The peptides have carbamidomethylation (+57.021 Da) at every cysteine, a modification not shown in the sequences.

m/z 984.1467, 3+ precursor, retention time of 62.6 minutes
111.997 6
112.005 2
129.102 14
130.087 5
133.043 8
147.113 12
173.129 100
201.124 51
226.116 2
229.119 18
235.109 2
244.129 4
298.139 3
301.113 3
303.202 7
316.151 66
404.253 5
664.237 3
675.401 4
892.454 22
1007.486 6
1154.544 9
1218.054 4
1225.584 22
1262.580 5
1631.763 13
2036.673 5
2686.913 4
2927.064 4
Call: SIDLSGCTSLATIDKYAFDGCTGLTGVK
P(correct): 0.90
Bonds covered: 11 of 27; Order not shown by the fragments: S1-I2, L4-I13, D14-Y16, G20-C21, T22-L24, G26-V27
Interpreted peaks: y1-H2O+ (129.102) | y1-NH3+ (130.087) | imm C(cam) (133.043) | y1+ (147.113) | a2+ (173.129) | b2+ (201.124) | internal-ID (229.119) | internal-YA (235.109) | internal-DK (244.129) | b3-H2O+ (298.139) | y3+ (303.202) | b3+ (316.151) | y4+ (404.253) | y7+ (675.401) | y9+ (892.454) | y10+ (1007.486) | y11+ (1154.544) | y12+ (1225.584) | y15+ (1631.763)

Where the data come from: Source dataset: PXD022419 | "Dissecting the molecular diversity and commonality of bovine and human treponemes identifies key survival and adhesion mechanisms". Protease for the digest: trypsin. The peptides were measured on Q Exactive.